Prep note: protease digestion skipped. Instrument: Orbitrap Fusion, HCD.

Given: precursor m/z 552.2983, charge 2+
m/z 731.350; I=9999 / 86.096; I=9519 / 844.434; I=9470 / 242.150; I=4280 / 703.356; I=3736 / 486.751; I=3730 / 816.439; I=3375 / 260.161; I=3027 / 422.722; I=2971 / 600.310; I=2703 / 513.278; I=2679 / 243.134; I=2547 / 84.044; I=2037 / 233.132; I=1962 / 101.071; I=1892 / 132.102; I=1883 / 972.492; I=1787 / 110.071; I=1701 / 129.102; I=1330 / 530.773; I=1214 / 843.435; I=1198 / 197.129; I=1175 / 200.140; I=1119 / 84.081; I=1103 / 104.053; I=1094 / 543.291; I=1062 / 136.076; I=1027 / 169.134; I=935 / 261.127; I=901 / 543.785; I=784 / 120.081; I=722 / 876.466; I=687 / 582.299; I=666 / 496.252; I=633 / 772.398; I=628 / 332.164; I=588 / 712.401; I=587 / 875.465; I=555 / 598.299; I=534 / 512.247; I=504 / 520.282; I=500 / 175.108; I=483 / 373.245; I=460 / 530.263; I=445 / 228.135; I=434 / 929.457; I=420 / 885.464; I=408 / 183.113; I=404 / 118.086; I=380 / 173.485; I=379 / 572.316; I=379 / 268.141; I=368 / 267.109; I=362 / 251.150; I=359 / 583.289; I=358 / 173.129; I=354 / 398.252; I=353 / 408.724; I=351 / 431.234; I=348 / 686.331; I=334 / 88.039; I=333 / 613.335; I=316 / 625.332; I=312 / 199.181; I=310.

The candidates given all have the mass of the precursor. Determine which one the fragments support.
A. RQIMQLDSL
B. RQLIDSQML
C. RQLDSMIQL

Final answer: C, RQLDSMIQL. The number of matched b and y ions is 5 for A, 4 for B and 11 for C.

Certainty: 99%
Matched peaks: 84.044 imm(Q-NH3), 86.096 imm(L/I), 88.039 imm(D), 101.071 imm(Q), 104.053 imm(M), 132.102 y1, 242.150 y2-H2O, 243.134 y2-NH3, 260.161 y2, 268.141 b2-NH3, 332.164 int SMI, 373.245 y3, 398.252 b3, 422.722 b7²⁺, 486.751 b8²⁺, 496.252 b4-NH3, 513.278 b4, 543.291 precursor-H2O²⁺, 543.785 precursor-NH3²⁺, 572.316 a5, 582.299 b5-H2O, 583.289 b5-NH3, 600.310 b5, 703.356 a6, 731.350 b6, 816.439 a7, 844.434 b7, 972.492 b8